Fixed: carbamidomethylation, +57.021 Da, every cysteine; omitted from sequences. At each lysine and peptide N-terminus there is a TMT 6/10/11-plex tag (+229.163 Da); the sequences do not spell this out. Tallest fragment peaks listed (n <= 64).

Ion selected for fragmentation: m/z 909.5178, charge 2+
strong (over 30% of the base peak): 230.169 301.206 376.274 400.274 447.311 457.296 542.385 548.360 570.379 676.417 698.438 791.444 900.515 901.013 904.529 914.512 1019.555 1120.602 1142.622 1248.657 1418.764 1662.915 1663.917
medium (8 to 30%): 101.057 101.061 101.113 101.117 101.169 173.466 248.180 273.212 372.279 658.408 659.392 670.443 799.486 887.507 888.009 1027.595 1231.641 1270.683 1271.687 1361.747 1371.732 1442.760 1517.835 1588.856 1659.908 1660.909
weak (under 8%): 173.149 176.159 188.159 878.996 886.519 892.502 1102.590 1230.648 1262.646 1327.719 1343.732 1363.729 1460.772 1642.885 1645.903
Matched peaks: 376.274 is y_1 +K, 447.311 is y_2 +A, 548.360 is y_3 +T, 676.417 is y_4 +Q, 791.444 is y_5 +D, 904.529 is y_6 +I, 1019.555 is y_7 +D, 1120.602 is y_8 +T, 1248.657 is y_9 +Q, 1361.747 is y_10 +I, 1418.764 is y_11 +G, 1517.835 is y_12 +V, 301.206 is b_1 +A, 400.274 is b_2 +V, 457.296 is b_3 +G, 570.379 is b_4 +I, 698.438 is b_5 +Q, 799.486 is b_6 +T, 914.512 is b_7 +D, 1027.595 is b_8 +I, 1142.622 is b_9 +D, 1270.683 is b_10 +Q, 1371.732 is b_11 +T, 1442.760 is b_12 +A, 658.408 is y_4-H2O, 659.392 is y_4-NH3, 886.519 is y_6-H2O, 887.507 is y_6-NH3, 1102.590 is y_8-H2O, 1230.648 is y_9-H2O, 1231.641 is y_9-NH3, 1343.732 is y_10-H2O, 273.212 is a_1, 372.279 is a_2, 542.385 is a_4, 670.443 is a_5, 900.515 is precursor-H2O++, 901.013 is precursor-NH3++, 230.169 is cleaved tag, 1271.687 is b_10 iso1
Hits: {"AVGIQTDIDQTAK": 0.99}
Mass error: -4.9 ppm
Intensity explained: 83%
Bond coverage: 12 of 12
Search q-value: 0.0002
Protein: DNA replication licensing factor MCM5 (CTHT_0028550, G0S7R5)
Residues: 285-297
Taxon: Chaetomium thermophilum
Measured neutral mass: 1817.021 Da

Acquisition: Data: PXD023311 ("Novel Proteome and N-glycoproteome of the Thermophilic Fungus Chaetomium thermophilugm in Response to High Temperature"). Organism(s): Thermochaetoides thermophila. The sample: strain: CGMCC 3.17990; material: mycelium; medium: CCM medium; time: 3 days growth; temperature: 30, 50 and 55 °C mixed in one TMT set; fraction: 14. The digestion used trypsin. Measured on Q Exactive Plus (HCD).